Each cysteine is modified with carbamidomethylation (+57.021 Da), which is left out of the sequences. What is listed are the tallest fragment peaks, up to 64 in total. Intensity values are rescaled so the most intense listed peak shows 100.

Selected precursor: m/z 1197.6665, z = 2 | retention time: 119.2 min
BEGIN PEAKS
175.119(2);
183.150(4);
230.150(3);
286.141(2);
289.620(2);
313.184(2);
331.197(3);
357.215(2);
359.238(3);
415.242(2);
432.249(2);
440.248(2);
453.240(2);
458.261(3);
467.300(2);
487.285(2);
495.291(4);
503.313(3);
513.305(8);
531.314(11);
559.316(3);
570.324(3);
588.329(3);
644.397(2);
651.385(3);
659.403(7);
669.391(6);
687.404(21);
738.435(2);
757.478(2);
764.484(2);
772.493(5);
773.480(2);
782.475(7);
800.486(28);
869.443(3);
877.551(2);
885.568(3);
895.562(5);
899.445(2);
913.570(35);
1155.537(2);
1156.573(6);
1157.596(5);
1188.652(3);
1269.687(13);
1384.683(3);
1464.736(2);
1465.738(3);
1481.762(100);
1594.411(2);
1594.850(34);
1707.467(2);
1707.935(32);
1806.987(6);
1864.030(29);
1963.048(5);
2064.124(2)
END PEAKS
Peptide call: KTTTVGVIIPDISSIFYAELAR
ID confidence: 99%
PTMs: none | Formula: C110H180N26O33 | Calculated mass: 2393.3206 Da | Precursor error: -0.9 ppm | Bonds covered: 14 of 21 | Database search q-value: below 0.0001 | From protein: Catabolite control protein A (BATR1942_12680, A0ABM5M003) | Residues: 60-81 | Protein's organism: Bacillus atrophaeus | Precursor neutral mass: 2393.318 Da | Stretches of unproven order: K1-T2, I12-I15, F16-Y17, A18-E19, L20-A21
Annotation:
BEGIN PEAKS
175.119(2) <y_1>;
183.150(4) <unknown>;
230.150(3) <b_2>;
286.141(2) <unknown>;
289.620(2) <unknown>;
313.184(2) <b_3-H2O>;
331.197(3) <b_3>;
357.215(2) <int. TVGV>;
359.238(3) <y_3>;
415.242(2) <unknown>;
432.249(2) <b_4>;
440.248(2) <unknown>;
453.240(2) <unknown>;
458.261(3) <unknown>;
467.300(2) <unknown>;
487.285(2) <unknown>;
495.291(4) <unknown>;
503.313(3) <unknown>;
513.305(8) <b_5-H2O>;
531.314(11) <b_5>;
559.316(3) <y_5>;
570.324(3) <b_6-H2O>;
588.329(3) <b_6>;
644.397(2) <unknown>;
651.385(3) <unknown>;
659.403(7) <a_7>;
669.391(6) <b_7-H2O>;
687.404(21) <b_7>;
738.435(2) <unknown>;
757.478(2) <unknown>;
764.484(2) <unknown>;
772.493(5) <a_8>;
773.480(2) <unknown>;
782.475(7) <b_8-H2O>;
800.486(28) <b_8>;
869.443(3) <y_7>;
877.551(2) <unknown>;
885.568(3) <unknown>;
895.562(5) <b_9-H2O>;
899.445(2) <unknown>;
913.570(35) <b_9>;
1155.537(2) <unknown>;
1156.573(6) <unknown>;
1157.596(5) <unknown>;
1188.652(3) <precursor-H2O²⁺>;
1269.687(13) <y_11>;
1384.683(3) <y_12>;
1464.736(2) <y_13-NH3>;
1465.738(3) <y_13-NH3 13C>;
1481.762(100) <y_13>;
1594.411(2) <unknown>;
1594.850(34) <y_14>;
1707.467(2) <unknown>;
1707.935(32) <y_15>;
1806.987(6) <y_16>;
1864.030(29) <y_17>;
1963.048(5) <unknown>;
2064.124(2) <y_19>
END PEAKS

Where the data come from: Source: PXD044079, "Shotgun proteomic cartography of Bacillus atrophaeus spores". Derived from Bacillus atrophaeus ATCC 9372. Sample details: strain: ATCC 9372; material: spores; extract: SDS-PAGE single band, trypsin digest. Digestion was done with trypsin. The instrument used was Q Exactive HF.